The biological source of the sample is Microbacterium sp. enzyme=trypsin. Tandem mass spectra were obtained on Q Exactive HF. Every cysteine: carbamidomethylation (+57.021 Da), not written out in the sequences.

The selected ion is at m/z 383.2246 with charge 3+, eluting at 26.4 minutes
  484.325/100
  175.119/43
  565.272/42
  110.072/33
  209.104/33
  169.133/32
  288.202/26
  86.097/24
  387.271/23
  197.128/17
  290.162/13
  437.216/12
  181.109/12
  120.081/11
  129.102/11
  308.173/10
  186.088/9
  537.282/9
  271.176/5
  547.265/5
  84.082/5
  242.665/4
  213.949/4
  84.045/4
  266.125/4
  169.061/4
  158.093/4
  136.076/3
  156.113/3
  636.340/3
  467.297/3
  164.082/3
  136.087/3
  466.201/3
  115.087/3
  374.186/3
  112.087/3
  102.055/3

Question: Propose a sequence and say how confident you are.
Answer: HAVEAGVPVLR
Certainty: 99%

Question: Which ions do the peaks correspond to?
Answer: imm. E-H2O = 84.05, imm. L/I = 86.10, imm. E = 102.06, imm. H = 110.07, imm. R-NH3 = 112.09, y1-NH3 = 158.09, VP-CO internal = 169.13, y1 = 175.12, a2 = 181.11, VP internal = 197.13, b2 = 209.10, y4++ = 242.67, y2-NH3 = 271.18, y2 = 288.20, b3-H2O = 290.16, b3 = 308.17, y3 = 387.27, b4 = 437.22, y4-NH3 = 467.30, y4 = 484.33, a6 = 537.28, b6-H2O = 547.27, b6 = 565.27

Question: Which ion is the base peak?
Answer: The ion observed at m/z 484.325 is y4. It represents the last 4 residues (PVLR), charge 1+.

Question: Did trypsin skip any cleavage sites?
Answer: None present.